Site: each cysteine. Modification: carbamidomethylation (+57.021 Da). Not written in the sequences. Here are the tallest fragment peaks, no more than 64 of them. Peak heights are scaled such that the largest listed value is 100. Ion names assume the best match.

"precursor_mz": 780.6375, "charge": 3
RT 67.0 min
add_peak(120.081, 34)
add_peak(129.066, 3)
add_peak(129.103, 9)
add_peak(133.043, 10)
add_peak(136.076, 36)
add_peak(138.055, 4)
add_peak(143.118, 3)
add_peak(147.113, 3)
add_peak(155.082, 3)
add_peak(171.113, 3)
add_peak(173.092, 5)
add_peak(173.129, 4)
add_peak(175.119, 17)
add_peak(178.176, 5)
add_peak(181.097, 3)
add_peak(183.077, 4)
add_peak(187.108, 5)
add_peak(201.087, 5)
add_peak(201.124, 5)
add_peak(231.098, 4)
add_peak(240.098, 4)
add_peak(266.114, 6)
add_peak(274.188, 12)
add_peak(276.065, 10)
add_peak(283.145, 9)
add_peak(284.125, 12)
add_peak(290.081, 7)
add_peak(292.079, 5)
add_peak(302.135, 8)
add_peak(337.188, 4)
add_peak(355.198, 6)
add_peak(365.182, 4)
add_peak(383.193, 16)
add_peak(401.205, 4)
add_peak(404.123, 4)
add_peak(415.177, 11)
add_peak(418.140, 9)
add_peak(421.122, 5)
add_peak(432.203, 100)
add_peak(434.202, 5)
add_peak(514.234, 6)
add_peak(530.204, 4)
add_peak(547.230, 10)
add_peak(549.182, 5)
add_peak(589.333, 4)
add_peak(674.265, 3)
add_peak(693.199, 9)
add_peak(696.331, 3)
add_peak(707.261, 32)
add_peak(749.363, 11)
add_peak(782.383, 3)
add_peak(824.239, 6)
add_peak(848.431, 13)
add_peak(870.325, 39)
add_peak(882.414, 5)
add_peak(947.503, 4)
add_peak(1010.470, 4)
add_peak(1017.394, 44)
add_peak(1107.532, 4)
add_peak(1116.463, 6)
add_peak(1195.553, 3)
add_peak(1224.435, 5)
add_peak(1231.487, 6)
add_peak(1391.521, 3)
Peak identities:
175.119  y1
432.203  y3
547.230  y4
707.261  y5
870.325  y6
1017.394  y7
1116.463  y8
1231.487  y9
1391.521  y10
201.087  b2
302.135  b3
401.205  b4
1224.435  b10
415.177  y3-NH3
530.204  y4-NH3
183.077  b2-H2O
284.125  b3-H2O
383.193  b4-H2O
514.234  b5-H2O
674.265  b6-H2O
173.092  a2
173.129  int. TV-CO
201.124  int. TV
276.065  int. CD
290.081  int. CE
292.079  int. MC
404.123  int. QCD
418.140  int. CEQ
421.122  int. MCE
549.182  int. MCEQ
120.081  F immonium
133.043  C(cam) immonium
136.076  Y immonium
Candidate: EATVMCEQCDVFYCDPCR (high)
Chemical formula: C94H142N26O34S5 | Precursor mass error: +5.2 ppm | Backbone bonds with an ion: 12 of 17 | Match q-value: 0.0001

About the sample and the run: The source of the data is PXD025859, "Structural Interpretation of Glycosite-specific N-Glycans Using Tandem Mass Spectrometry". Proteins reduced (DTT), alkylated (iodoacetamide), trypsin digested twice, desalted on C18/HLB; intact glycopeptides enriched by Oasis MAX and/or ZIC-HILIC in different orders; some treated with exoglycosidases; LC-MS/MS on Orbitrap Fusion Lumos with stepped collision energy. Sample details: organism: Mus musculus; material: brain; treatment: hexosaminidase. The protease used was trypsin. Data were collected with HCD fragmentation on Orbitrap Fusion Lumos.